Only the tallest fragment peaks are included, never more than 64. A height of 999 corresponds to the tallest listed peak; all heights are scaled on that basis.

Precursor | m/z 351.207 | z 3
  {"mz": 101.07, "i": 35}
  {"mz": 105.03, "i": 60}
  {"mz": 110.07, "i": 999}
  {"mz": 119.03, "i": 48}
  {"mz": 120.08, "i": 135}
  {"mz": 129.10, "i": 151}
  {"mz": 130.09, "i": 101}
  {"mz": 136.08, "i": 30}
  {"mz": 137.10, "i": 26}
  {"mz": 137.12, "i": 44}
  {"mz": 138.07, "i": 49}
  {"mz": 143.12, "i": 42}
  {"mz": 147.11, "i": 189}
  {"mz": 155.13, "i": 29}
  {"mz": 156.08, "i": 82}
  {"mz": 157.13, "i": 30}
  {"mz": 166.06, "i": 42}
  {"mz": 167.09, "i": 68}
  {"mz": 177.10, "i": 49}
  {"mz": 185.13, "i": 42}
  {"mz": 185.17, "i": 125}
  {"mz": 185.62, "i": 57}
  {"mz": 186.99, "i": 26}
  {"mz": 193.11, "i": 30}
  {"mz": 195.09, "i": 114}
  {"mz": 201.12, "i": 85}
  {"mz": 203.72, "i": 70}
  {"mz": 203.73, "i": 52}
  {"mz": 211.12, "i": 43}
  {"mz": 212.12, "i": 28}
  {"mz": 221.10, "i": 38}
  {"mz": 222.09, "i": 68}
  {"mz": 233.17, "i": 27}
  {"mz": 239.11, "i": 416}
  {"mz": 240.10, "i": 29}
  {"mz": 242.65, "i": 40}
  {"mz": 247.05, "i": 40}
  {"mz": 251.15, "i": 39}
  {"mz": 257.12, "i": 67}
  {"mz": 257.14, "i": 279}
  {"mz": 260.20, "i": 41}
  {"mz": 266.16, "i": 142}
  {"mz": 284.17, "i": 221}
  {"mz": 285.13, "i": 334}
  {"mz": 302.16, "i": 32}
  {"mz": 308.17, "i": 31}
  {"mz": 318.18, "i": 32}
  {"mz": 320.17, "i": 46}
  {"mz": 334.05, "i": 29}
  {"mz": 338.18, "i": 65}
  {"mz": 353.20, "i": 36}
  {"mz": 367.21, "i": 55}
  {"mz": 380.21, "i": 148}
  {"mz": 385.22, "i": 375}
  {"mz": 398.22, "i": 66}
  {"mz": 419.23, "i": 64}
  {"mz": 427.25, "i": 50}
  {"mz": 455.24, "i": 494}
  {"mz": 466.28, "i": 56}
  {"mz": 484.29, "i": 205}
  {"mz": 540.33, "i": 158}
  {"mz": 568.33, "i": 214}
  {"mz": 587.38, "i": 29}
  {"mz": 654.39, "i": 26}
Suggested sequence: HFLGLVTHK
Conf.: 0.99
PTMs: none; Formula: C50H78N14O11; Cleavages seen: 7 of 8; Protein: Zinc finger protein 865 (ZNF865, P0CJ78); Organism: Homo sapiens; Order not shown by the fragments: H1-F2
Assignments: 110.07: imm H; 455.24: b(4); 239.11: int. TH; 385.22: y(3); 285.13: b(2); 257.14: a(2); 284.17: y(2); 568.33: b(5); 484.29: y(4); 147.11: y(1); 540.33: a(5); 129.10: y(1)-H2O; 380.21: b(3)-H2O; 266.16: y(2)-H2O; 120.08: imm F; 130.09: y(1)-NH3; 201.12: int. VT; 398.22: b(3); 338.18: int. VTH; 466.28: y(4)-H2O; 367.21: y(3)-H2O; 427.25: a(4); 320.17: int. VTH-H2O; 211.12: int. TH-CO; 242.65: y(4)++; 221.10: int. TH-H2O; 318.18: int. FLG; 193.11: y(3)++; 654.39: y(6)

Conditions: Sample source (organism): Homo sapiens. Conditions of this sample: strain: HEK293; material: cells; method: SILAC labelling; fraction: 08. The protease here was trypsin. The fragments were produced by HCD.